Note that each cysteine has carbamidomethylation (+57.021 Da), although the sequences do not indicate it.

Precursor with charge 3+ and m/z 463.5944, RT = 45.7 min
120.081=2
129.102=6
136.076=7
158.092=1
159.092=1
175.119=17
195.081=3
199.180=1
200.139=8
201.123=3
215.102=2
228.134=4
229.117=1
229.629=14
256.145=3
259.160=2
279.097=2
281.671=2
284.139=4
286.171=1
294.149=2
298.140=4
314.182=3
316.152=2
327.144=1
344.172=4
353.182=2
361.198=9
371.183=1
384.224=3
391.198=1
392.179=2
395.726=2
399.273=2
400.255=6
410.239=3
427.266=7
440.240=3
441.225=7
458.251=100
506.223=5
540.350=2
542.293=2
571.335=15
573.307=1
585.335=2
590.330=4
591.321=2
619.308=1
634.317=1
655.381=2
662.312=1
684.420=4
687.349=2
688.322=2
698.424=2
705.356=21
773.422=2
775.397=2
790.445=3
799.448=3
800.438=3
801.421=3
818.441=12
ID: AKNIYDILPWR (prob. 98%)
Modified residues: none; Elemental formula: C66H101N17O16; Precursor mass error: +0.1 ppm; Matched intensity: 83%; Backbone bonds with an ion: 9 of 10; Order not shown by the fragments: A1-K2
Peak identities:
120.081=2 (?)
129.102=6 (?)
136.076=7 (Y immonium)
158.092=1 (y1-NH3+)
159.092=1 (W immonium)
175.119=17 (y1+)
195.081=3 (?)
199.180=1 (?)
200.139=8 (b2+)
201.123=3 (internal DI-CO)
215.102=2 (?)
228.134=4 (internal NI)
229.117=1 (internal DI)
229.629=14 (y3++)
256.145=3 (internal PW-CO)
259.160=2 (?)
279.097=2 (internal YD)
281.671=2 (?)
284.139=4 (internal PW)
286.171=1 (y4++)
294.149=2 (?)
298.140=4 (?)
314.182=3 (b3+)
316.152=2 (?)
327.144=1 (?)
344.172=4 (y2-NH3+)
353.182=2 (b6++)
361.198=9 (y2+)
371.183=1 (?)
384.224=3 (?)
391.198=1 (internal NIY)
392.179=2 (internal IYD)
395.726=2 (?)
399.273=2 (a4+)
400.255=6 (?)
410.239=3 (b4-NH3+)
427.266=7 (b4+)
440.240=3 (y3-H2O+)
441.225=7 (y3-NH3+)
458.251=100 (y3+)
506.223=5 (internal NIYD)
540.350=2 (?)
542.293=2 (?)
571.335=15 (y4+)
573.307=1 (b5-NH3+)
585.335=2 (?)
590.330=4 (b5+)
591.321=2 (?)
619.308=1 (?)
634.317=1 (?)
655.381=2 (?)
662.312=1 (?)
684.420=4 (y5+)
687.349=2 (b6-H2O+)
688.322=2 (?)
698.424=2 (?)
705.356=21 (b6+)
773.422=2 (?)
775.397=2 (?)
790.445=3 (a7+)
799.448=3 (y6+)
800.438=3 (b7-H2O+)
801.421=3 (b7-NH3+)
818.441=12 (b7+)

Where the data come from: Sample details: run type: standard. The spectra were recorded with HCD fragmentation. These are synthetic peptides, not a digest.